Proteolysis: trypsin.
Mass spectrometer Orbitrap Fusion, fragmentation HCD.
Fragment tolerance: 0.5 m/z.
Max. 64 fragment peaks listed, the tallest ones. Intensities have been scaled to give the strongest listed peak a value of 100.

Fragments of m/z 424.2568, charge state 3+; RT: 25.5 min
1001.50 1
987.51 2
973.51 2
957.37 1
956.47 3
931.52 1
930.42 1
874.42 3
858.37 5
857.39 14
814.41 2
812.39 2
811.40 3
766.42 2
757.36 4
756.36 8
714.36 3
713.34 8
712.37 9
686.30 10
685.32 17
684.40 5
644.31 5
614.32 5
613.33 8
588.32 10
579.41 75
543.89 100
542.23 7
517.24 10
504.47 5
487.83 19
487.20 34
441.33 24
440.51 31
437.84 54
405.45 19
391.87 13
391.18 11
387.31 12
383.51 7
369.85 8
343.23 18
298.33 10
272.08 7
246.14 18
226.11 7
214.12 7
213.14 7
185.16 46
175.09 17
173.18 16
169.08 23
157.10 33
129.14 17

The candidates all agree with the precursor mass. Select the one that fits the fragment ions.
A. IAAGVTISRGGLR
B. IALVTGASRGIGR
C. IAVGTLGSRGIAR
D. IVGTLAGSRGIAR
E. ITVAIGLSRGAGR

B = IALVTGASRGIGR.

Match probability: 99%
Annotated peaks:
- a2 or y1-H2O, 157.10
- y3^2, 173.18
- y1, 175.09
- b2, 185.16
- y2-H2O, 214.12
- b3, 298.33
- y8^2, 387.31
- y9^2, 437.84
- y10^2, 487.20
- y11^2, 543.89
- y12^2, 579.41
- y8-NH3, 756.36
- y8-NH3 iso1, 757.36
- y9-NH3, 857.39
- y9-NH3 iso1, 858.37
- y9, 874.42
- y10-NH3, 956.47
- y10-NH3 iso1, 957.37
- y10, 973.51